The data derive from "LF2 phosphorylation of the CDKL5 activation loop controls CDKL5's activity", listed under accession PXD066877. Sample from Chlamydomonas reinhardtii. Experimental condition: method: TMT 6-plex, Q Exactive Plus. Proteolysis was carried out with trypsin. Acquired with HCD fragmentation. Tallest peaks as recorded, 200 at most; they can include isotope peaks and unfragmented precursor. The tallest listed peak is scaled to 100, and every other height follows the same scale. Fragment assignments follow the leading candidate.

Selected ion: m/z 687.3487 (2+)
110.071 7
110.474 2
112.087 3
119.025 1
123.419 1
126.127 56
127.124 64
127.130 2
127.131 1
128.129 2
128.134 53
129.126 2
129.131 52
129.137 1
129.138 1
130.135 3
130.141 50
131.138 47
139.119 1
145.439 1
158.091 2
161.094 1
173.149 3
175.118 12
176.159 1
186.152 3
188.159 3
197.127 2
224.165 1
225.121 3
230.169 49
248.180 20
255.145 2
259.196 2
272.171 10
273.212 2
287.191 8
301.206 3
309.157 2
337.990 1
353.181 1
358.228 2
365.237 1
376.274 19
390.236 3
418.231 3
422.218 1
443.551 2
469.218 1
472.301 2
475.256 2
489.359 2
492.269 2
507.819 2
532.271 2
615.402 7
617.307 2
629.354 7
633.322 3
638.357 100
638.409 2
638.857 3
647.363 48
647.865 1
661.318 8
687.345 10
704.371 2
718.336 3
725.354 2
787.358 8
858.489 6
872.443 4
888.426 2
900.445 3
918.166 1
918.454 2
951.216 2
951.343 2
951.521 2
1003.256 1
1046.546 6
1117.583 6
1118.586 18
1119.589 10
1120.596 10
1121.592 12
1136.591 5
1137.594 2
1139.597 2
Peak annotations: 638.357 = parent-H3PO4^2; 127.124 = tag reporter; 126.127 = tag reporter; 128.134 = tag reporter; 129.131 = tag reporter; 130.141 = tag reporter; 230.169 = cleaved tag; 131.138 = tag reporter; 376.274 = y_1; 687.345 = parent^2; 661.318 = b_5; 287.191 = b_1; 787.358 = b_7-H3PO4; 615.402 = y_4-H3PO4; 858.489 = y_7-H3PO4; 633.322 = a_5; 638.857 = parent-H3PO4^2 13C; 900.445 = b_8-H3PO4; 390.236 = a_2; 718.336 = b_6; 418.231 = b_2; 130.135 = tag reporter; 489.359 = y_2; 532.271 = b_4; 128.129 = tag reporter; 129.126 = tag reporter; 259.196 = a_1; 475.256 = b_3; 127.130 = tag reporter; 127.131 = tag reporter; 129.137 = tag reporter; 129.138 = tag reporter
Assignment: (+229.16)-GMGGEGS(+79.97)LK(+229.16) (prob. 0.99)
Molecular formula: C49[13C]8H99N12[15N]2O20PS | Theoretical neutral mass: 1372.6827 Da | Precursor mass error: +0.1 ppm | Explained intensity: 69% | Bond coverage: 8 of 8 | Protein match: ABC transporter domain-containing protein (CHLRE_14g618400v5, A0A2K3CXR7) | Residues the ladder does not order: none